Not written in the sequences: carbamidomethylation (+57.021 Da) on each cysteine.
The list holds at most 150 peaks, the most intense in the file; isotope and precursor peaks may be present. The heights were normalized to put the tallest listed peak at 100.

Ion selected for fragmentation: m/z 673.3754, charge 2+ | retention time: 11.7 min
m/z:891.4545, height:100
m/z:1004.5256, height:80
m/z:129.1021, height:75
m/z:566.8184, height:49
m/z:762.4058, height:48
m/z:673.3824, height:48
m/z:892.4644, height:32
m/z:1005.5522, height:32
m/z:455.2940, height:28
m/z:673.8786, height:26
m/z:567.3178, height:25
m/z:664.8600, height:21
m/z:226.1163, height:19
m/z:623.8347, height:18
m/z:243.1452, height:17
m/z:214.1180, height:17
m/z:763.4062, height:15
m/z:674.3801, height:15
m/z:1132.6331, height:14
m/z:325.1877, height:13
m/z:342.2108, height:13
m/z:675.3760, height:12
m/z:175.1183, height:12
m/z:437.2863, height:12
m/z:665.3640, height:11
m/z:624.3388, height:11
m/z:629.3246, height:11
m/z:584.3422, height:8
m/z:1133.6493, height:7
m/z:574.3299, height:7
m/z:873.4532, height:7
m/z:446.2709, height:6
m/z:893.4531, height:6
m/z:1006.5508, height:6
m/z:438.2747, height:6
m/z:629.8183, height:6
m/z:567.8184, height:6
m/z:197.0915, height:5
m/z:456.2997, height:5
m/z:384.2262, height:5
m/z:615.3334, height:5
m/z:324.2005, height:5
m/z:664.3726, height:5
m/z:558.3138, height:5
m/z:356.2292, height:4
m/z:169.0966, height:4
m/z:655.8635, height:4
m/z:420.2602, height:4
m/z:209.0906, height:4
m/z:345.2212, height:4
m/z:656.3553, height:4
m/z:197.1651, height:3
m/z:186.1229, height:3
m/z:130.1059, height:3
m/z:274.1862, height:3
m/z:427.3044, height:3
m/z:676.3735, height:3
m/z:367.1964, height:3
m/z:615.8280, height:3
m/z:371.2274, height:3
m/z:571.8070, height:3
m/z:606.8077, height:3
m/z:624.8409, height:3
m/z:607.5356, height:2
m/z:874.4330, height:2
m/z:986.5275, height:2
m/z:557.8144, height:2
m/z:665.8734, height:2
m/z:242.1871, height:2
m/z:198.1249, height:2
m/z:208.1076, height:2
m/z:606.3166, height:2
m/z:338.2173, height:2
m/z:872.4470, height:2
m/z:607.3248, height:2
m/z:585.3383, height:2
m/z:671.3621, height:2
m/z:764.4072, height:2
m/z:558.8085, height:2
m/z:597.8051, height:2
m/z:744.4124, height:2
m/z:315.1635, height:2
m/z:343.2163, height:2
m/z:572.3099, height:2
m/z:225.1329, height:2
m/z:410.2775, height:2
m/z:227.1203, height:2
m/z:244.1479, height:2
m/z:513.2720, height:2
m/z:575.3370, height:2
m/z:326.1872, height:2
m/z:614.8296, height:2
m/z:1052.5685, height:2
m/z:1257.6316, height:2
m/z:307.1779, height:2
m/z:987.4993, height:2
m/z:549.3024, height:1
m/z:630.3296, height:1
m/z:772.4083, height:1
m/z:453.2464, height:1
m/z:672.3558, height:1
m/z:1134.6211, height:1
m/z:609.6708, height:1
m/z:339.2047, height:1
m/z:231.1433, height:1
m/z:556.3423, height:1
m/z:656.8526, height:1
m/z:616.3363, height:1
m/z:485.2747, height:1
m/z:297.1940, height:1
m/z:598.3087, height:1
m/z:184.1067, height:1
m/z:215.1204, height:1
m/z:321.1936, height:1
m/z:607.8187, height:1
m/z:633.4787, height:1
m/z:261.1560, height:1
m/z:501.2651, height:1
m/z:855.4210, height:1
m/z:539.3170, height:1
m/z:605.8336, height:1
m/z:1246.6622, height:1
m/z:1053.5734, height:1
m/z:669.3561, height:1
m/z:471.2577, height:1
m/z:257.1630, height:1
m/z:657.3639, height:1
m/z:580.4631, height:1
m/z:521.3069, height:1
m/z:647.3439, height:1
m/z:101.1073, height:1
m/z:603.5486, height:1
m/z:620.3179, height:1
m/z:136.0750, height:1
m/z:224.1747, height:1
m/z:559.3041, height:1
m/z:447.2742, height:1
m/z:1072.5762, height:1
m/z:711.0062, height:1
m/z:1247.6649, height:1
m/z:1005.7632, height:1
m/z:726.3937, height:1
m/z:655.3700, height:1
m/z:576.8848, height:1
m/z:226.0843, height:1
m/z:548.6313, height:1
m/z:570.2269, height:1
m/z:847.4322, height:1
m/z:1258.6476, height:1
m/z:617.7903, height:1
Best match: VNKLESTQTAVR (confident)
Mods: none | Formula: C56H100N18O20 | Theoretical neutral mass: 1344.7361 Da | Precursor error: +0.1 ppm | Matched intensity: 63% | Cleavages seen: 11 of 11 | Protein's organism: Bacillus subtilis | Measured neutral mass: 1344.736 Da | Order taken from the database: none
Marked peaks: y1 at 175.1183, y2 at 274.1862, y3 at 345.2212, y4 at 446.2709, y5 at 574.3299, y7 at 762.4058, y8 at 891.4545, y9 at 1004.5256, y10 at 1132.6331, y10^2+ at 566.8184, y11 at 1246.6622, y11^2+ at 623.8347, b2 at 214.1180, b3 at 342.2108, b4 at 455.2940, b5 at 584.3422, b6 at 671.3621, b7 at 772.4083, b9^2+ at 501.2651, b10 at 1072.5762, y2-NH3 at 257.1630, y7-H2O at 744.4124, y8-H2O at 873.4532, y8-NH3 at 874.4330, y9-H2O at 986.5275, y9-NH3 at 987.4993, y10-H2O^2+ at 557.8144, y10-NH3^2+ at 558.3138, y11-H2O^2+ at 614.8296, y11-NH3^2+ at 615.3334, b2-NH3 at 197.0915, b3-H2O at 324.2005, b3-NH3 at 325.1877, b4-H2O at 437.2863, b4-NH3 at 438.2747, a2 at 186.1229, a4 at 427.3044, a5 at 556.3423, parent-H2O^2+ at 664.3726, parent-NH3^2+ at 664.8600, internal KL at 242.1871, internal NK at 243.1452, internal NKL at 356.2292, internal KLE at 371.2274, Imm-K at 101.1073, b2 isotope at 215.1204, internal NK isotope at 244.1479, b3 isotope at 343.2163, y4 isotope at 447.2742, b4 isotope at 456.2997, y10^2+ isotope at 567.3178, y10^2+ 2nd isotope at 567.8184, y5 isotope at 575.3370, y11^2+ isotope at 624.3388, y11^2+ 2nd isotope at 624.8409, parent-NH3^2+ isotope at 665.3640, y7 isotope at 763.4062, y7 2nd isotope at 764.4072, y8 isotope at 892.4644, y11 isotope at 1247.6649

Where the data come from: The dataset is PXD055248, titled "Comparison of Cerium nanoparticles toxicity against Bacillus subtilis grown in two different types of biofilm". The sample is from Bacillus subtilis. Recorded for this sample: strain: NCIB3610. enzyme=trypsin. Instrument | Q Exactive.